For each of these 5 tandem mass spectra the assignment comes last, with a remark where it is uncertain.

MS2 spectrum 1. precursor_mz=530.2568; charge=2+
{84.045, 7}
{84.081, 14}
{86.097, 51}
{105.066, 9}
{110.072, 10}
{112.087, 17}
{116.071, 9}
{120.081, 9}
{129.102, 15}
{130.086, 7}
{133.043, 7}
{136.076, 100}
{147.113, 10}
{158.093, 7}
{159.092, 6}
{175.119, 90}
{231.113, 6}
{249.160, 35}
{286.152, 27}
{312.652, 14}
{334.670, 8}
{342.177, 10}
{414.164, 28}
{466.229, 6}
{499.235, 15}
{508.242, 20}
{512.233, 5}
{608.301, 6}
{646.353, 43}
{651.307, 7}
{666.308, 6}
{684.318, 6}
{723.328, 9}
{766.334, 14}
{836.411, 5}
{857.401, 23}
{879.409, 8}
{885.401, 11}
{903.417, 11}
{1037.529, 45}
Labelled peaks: no ion series assigned
Plausible peptides: unknown
Observed mass: 1058.499 Da

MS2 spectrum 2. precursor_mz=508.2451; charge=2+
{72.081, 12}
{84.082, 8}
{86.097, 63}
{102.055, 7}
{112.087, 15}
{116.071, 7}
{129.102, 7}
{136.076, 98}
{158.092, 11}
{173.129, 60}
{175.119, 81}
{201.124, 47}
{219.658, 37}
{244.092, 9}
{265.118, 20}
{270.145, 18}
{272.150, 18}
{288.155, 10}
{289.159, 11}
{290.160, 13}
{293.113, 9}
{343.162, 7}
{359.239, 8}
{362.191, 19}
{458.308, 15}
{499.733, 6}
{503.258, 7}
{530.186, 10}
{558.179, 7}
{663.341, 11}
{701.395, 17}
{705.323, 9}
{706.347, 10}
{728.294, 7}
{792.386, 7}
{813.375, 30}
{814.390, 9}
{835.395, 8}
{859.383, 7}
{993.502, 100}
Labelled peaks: 175.119 -> y1 +R | 359.239 -> y3 +AL | 458.308 -> y4 +V | 701.395 -> y6 +NE | 558.179 -> b4 | 728.294 -> b6 +VA | 158.092 -> y1-NH3 | 835.395 -> y7-NH3 | 530.186 -> a4 | 499.733 -> precursor-NH3(2+) | 343.162 -> int(NEV) | 72.081 -> imm. V | 86.097 -> imm. L/I | 102.055 -> imm. E | 112.087 -> imm. R-NH3 | 136.076 -> imm. Y
Plausible peptides:
1. YENEVALR + a sodium ion in place of a proton (+21.982 Da) (site open): 90%
Observed mass: 1014.476 Da

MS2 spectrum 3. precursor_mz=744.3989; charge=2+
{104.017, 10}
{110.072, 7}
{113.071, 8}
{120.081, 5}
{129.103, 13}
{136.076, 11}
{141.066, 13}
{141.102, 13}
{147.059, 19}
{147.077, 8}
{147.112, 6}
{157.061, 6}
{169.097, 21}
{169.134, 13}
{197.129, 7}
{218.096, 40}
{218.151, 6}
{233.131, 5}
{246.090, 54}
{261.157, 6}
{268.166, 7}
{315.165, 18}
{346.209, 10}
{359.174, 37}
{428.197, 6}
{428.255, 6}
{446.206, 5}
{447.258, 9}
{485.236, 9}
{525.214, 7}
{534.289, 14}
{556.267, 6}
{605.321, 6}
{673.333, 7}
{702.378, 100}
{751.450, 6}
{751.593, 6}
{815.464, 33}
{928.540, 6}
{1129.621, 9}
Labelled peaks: 147.112 -> y1 +K | 218.151 -> y2 +A | 346.209 -> y4 +GA | 447.258 -> y5 +T | 534.289 -> y6 +S | 605.321 -> y7 +A | 702.378 -> y8 +P | 815.464 -> y9 +I | 928.540 -> y10 +I | 1129.621 -> y12 +SN | 246.090 -> b2 +C[+71.0371]A | 359.174 -> b3 +L | 446.206 -> b4 +S | 673.333 -> b6 +NI | 129.103 -> y1-H2O | 428.197 -> b4-H2O | 147.059 -> a1 | 218.096 -> a2 | 141.102 -> int(PA-CO) | 169.097 -> int(PA) | 315.165 -> int(LSN) | 485.236 -> int(PASTGA)
Plausible peptides:
1. C[+71.0371]ALSNIIPASTGAAK: 70%
Observed mass: 1486.783 Da

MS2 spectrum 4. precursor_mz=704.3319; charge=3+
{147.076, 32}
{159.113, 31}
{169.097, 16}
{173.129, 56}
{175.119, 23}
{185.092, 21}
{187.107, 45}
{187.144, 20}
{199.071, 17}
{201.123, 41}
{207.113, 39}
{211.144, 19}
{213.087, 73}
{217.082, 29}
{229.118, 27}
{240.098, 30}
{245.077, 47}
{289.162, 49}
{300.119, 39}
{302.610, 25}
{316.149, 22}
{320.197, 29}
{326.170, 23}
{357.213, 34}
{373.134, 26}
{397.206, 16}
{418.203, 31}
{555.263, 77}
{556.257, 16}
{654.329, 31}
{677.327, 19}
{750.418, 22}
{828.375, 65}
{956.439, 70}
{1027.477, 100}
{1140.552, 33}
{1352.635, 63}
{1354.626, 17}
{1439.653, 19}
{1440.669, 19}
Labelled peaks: 175.119 -> y1 +R | 289.162 -> y2 +N | 418.203 -> y3 +E | 555.263 -> y4 +H | 654.329 -> y5 +V | 828.375 -> y6 +C[+71.0371] | 956.439 -> y7 +Q | 1027.477 -> y8 +A | 1140.552 -> y9 +I | 1352.635 -> y11 +PD | 1439.653 -> y12 +S | 187.107 -> b2 +VS | 169.097 -> b2-H2O | 397.206 -> b4-H2O | 159.113 -> a2 | 173.129 -> int(SI-CO) | 185.092 -> int(SP) | 201.123 -> int(SI) | 213.087 -> int(PD) | 217.082 -> int(DE-CO) | 229.118 -> int(ID) | 245.077 -> int(DE) | 300.119 -> int(SPD) | 316.149 -> int(SID) | 326.170 -> int(PDI) | 373.134 -> int(DEQ)
Plausible peptides:
1. VSIDEQSPDIAQC[+71.0371]VHENR: 75%
Observed mass: 2109.974 Da

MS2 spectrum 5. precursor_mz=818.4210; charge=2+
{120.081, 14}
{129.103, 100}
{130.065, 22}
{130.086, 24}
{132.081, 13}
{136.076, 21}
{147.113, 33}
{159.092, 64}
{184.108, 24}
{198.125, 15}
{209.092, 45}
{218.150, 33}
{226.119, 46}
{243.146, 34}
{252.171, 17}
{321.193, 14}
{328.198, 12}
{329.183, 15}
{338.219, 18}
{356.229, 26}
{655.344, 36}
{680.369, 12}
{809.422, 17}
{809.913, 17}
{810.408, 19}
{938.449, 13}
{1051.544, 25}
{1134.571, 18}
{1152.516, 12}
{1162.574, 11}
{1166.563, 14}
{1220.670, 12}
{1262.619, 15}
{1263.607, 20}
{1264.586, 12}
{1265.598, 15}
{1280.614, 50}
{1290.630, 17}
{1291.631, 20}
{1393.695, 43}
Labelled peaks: 147.113 -> y1 +K | 218.150 -> y2 +A | 938.449 -> y8 | 1051.544 -> y9 +L | 1166.563 -> y10 +D | 1280.614 -> y11 +N | 1393.695 -> y12 +L | 243.146 -> b2 +NK | 356.229 -> b3 +L | 1162.574 -> b10 | 1290.630 -> b11 +Q | 129.103 -> y1-H2O | 130.086 -> y1-NH3 | 328.198 -> y3-H2O | 329.183 -> y3-NH3 | 226.119 -> b2-NH3 | 338.219 -> b3-H2O | 680.369 -> b6-H2O | 1134.571 -> a10 | 809.422 -> precursor-H2O(2+) | 809.913 -> precursor-NH3(2+) | 810.408 -> precursor-NH3(2+) iso1 | 1291.631 -> b11 iso1
Plausible peptides:
1. NKLNDLEEALQQAK, carrying a sodium ion in place of a proton (+21.982 Da) at an undetermined site: 90%
Observed mass: 1634.827 Da

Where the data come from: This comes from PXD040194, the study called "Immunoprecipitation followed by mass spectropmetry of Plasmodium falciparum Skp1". The analysed material came from Plasmodium falciparum 3D7. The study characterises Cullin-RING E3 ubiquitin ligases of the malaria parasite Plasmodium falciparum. Enzyme: trypsin. Fragment spectra were generated by HCD and measured on Q Exactive HF.